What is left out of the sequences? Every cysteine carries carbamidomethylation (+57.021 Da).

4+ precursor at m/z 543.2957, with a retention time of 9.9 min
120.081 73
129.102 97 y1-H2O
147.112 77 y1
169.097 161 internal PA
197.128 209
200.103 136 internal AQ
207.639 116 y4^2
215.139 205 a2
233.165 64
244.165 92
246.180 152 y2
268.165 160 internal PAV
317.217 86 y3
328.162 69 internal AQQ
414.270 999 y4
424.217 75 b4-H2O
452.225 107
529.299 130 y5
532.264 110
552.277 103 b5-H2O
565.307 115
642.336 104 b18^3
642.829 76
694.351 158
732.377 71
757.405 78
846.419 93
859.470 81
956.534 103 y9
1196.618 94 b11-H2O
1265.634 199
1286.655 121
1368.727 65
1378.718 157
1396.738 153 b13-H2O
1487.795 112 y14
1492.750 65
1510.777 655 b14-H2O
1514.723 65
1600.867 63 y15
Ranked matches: {"ELAQQIGSHHISLNIDPAVK": 0.90}
Error: -0.2 ppm | Share of listed intensity explained: 66% | Cleavages seen: 8 of 19 | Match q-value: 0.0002 | Neutral mass: 2169.154 Da

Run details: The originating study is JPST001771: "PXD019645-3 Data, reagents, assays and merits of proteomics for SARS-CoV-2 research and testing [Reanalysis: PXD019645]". The sample: material: cells. The digestion used trypsin. The mass spectrometer used for acquisition was Orbitrap Fusion Lumos.